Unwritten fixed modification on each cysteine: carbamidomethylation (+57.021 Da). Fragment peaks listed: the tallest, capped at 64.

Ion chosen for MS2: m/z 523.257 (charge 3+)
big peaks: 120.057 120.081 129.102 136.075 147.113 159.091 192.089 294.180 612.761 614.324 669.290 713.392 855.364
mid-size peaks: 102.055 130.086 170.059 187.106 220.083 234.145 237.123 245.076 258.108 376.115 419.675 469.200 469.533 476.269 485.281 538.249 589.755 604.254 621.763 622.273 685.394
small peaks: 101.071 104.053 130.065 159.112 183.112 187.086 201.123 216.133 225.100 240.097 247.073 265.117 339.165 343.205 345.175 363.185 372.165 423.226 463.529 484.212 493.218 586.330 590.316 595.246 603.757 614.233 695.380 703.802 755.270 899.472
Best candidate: SVRAAEVWMDEFK, very strong, 99%
Chemical formula: C70H106N18O21S | Intensity explained: 53% | Bonds covered: 10 of 12 | Taxon: Homo sapiens | Neutral mass: 1566.749 Da
Peak annotations:
| m/z | ion |
|---|---|
| 102.06 | immonium E |
| 104.05 | immonium M |
| 120.08 | immonium F |
| 129.10 | y1-H2O |
| 130.09 | y1-NH3 |
| 147.11 | y1 |
| 159.09 | immonium W |
| 159.11 | a2 |
| 187.11 | b2 |
| 245.08 | int(DE) |
| 247.07 | int(MD) |
| 294.18 | y2 |
| 343.21 | b3 |
| 376.12 | int(MDE) |
| 419.68 | y6-NH3++ |
| 423.23 | y3 |
| 485.28 | b5 |
| 538.25 | y4 |
| 586.33 | a6 |
| 614.32 | b6 |
| 669.29 | y5 |
| 685.39 | a7 |
| 695.38 | b7-H2O |
| 713.39 | b7 |
| 855.36 | y6 |
| 899.47 | b8 |

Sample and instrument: In terms of species, the sample is from Homo sapiens. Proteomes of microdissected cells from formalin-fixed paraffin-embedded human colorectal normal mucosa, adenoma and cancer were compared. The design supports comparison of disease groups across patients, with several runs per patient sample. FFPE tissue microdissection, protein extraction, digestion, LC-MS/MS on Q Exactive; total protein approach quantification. Fragmentation mode: HCD.